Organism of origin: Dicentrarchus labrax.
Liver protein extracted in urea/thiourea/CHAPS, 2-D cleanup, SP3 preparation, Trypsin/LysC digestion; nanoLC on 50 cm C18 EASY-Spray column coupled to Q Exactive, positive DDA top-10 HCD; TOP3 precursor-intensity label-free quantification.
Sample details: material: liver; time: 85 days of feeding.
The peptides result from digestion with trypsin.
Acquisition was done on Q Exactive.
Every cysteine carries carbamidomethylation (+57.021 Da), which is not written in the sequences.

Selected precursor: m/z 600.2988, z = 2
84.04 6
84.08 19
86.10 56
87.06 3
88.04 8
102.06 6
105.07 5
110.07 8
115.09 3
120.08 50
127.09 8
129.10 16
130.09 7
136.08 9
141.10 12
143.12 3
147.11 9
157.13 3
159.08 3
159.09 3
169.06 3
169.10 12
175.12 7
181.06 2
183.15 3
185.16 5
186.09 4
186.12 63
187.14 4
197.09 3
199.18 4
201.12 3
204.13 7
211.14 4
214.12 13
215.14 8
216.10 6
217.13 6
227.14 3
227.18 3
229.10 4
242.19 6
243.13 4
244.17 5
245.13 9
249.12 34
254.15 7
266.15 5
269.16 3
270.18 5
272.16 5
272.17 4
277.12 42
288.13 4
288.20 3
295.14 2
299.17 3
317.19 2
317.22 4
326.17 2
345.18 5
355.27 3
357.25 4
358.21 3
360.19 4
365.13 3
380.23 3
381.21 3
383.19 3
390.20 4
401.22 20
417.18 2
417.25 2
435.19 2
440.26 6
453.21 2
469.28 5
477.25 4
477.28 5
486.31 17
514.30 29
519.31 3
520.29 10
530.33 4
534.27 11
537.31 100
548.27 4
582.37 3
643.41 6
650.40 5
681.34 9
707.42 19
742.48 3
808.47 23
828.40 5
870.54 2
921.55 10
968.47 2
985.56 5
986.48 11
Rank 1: NVGTFFGCIGK
Match probability: 0.98
Backbone bonds with an ion: 8 of 10 | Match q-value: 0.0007 | Specificity: one end was not made by the enzyme
Annotation: 84.08 [immonium K-NH3], 86.10 [immonium L/I], 87.06 [a1], 120.08 [immonium F], 129.10 [y1-H2O], 130.09 [y1-NH3], 147.11 [y1], 186.12 [a2], 197.09 [b2-NH3], 204.13 [y2], 214.12 [b2], 317.22 [y3], 365.13 [internal FGC], 453.21 [internal GTFF], 477.25 [y4], 534.27 [y5], 681.34 [y6], 828.40 [y7], 968.47 [y9-H2O], 986.48 [y9]